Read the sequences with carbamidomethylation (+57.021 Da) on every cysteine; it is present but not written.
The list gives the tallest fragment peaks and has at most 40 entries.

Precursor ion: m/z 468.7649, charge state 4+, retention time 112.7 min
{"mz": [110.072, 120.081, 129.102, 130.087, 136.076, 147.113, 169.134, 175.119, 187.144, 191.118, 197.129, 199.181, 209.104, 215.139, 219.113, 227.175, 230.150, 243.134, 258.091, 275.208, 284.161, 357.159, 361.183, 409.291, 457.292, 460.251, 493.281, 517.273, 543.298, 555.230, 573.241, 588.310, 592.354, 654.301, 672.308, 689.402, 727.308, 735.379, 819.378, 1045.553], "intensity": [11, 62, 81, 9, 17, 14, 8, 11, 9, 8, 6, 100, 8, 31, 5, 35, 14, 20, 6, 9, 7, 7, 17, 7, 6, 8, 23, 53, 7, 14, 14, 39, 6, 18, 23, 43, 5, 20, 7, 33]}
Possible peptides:
1. LIIEETKPCVPVSMKK	highly likely, 90%
Modifications: only the fixed ones | Theoretical neutral mass: 1871.0260 Da | Cleavages seen: 7 of 15 | Species: Homo sapiens
Peaks accounted for: [(147.11, "y1 +K"), (275.21, "y2 +K"), (493.28, "y4 +SM"), (592.35, "y5 +V"), (689.40, "y6 +P"), (1045.55, "y9 +PCV"), (227.18, "b2 +LI"), (129.10, "y1-18"), (130.09, "y1-17"), (199.18, "a2"), (284.16, "int. PVS"), (357.16, "int. PCV"), (543.30, "int. PVSMK")]

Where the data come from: The sample is from Homo sapiens. Proteins were digested with trypsin. Tandem mass spectra were obtained by HCD.